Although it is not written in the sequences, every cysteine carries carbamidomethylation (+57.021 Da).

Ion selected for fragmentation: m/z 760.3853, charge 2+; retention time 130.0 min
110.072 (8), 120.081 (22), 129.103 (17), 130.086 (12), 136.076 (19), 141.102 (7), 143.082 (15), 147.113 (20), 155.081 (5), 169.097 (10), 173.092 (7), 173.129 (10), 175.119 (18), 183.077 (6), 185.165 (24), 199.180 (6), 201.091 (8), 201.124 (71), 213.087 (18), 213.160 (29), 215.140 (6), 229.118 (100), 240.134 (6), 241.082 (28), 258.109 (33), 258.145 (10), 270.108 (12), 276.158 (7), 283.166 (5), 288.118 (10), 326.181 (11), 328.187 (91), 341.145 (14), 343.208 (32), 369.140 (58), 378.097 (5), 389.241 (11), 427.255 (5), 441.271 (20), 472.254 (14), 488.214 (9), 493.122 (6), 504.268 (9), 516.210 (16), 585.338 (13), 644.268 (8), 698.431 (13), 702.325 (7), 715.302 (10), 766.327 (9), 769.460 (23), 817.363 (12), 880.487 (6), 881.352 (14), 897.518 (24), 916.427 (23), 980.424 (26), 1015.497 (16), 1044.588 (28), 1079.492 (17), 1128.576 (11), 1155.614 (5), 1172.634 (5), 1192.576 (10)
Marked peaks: 147.11: y1; 276.16: y2; 389.24: y3; 504.27: y4; 766.33: y6; 881.35: y7; 980.42: y8; 1079.49: y9; 1192.58: y10; 229.12: b2; 328.19: b3; 441.27: b4; 129.10: y1-H2O; 130.09: y1-NH3; 258.15: y2-H2O; 817.36: y7-CH4SO; 916.43: y8-CH4SO; 1015.50: y9-CH4SO; 1128.58: y10-CH4SO; 201.12: a2; 378.10: int. DM(ox)D; 427.26: int. LVVD; 493.12: int. DM(ox)DD
Interpretation: DIVLVVDM(ox)DDLEK
Certainty: firm
Modified residues: oxidation on M8
Monoisotopic mass: 1518.7487 Da
Bonds covered: 10 of 12
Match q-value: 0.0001
Protein: VWFA domain-containing protein (CELE_T19D12.4, O76836)
Residues: 183-195
Protein's organism: Caenorhabditis elegans
Precursor neutral mass: 1518.756 Da
Order not shown by the fragments: D1-I2, M8-D9

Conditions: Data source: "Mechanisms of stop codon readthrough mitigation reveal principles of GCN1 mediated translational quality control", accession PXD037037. Species listed for the study: Caenorhabditis elegans and Homo sapiens. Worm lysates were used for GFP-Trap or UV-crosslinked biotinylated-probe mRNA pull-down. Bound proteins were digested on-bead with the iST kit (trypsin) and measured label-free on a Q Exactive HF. The protein sample was treated with trypsin for digestion. How were the spectra acquired? On Q Exactive HF, using HCD.